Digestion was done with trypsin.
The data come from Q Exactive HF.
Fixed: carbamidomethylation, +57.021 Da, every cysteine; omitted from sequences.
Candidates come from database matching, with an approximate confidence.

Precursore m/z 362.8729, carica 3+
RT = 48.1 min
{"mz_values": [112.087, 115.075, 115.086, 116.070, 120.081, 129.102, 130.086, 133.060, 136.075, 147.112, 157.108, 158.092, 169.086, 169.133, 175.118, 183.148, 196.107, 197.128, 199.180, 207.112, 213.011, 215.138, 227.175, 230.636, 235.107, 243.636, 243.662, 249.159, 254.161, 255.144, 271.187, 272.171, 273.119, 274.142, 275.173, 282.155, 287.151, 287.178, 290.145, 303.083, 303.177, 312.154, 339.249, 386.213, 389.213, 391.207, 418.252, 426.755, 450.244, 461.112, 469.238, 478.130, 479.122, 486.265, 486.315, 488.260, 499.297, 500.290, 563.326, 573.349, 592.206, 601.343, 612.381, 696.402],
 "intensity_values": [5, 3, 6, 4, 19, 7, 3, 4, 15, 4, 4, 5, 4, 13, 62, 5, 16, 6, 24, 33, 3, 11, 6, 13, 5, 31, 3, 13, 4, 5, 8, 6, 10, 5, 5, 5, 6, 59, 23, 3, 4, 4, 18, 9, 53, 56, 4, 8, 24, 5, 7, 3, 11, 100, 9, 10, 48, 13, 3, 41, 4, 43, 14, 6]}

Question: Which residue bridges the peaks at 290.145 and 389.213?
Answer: The peaks are 99.068 apart, matching valine (V) with residue mass 99.068.

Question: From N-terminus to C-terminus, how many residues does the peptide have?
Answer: The peptide is 9 residues long.

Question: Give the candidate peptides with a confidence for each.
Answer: SFRPLPVDR
Conf.: 99%

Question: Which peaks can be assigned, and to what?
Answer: immonium R-NH3 = 112.087; immonium F = 120.081; y(1)-H2O = 157.108; y(1)-NH3 = 158.092; internal-PV-CO = 169.133; y(1) = 175.118; b(3)++ = 196.107; internal-PV = 197.128; a(2) = 207.112; b(2) = 235.107; y(4)++ = 243.636; internal-RP = 254.161; y(2)-NH3 = 273.119; y(2) = 290.145; internal-PVD = 312.154; y(3) = 389.213; b(3) = 391.207; y(7)++ = 426.755; y(4)-NH3 = 469.238; y(4) = 486.265; b(4) = 488.260; y(8)++ = 500.290; a(5) = 573.349; b(5) = 601.343; y(6) = 696.402

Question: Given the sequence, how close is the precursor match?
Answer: The calculated value is m/z 362.8733, and the resulting error is -1.2 ppm.

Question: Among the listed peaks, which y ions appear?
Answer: y1, y2, y3, y4, y6, y7 and y8.

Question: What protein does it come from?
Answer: Hemicentin-2 (HMCN2, A0A2B4RIW5), residues 302 to 310.

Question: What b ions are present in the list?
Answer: b2, b3, b4 and b5.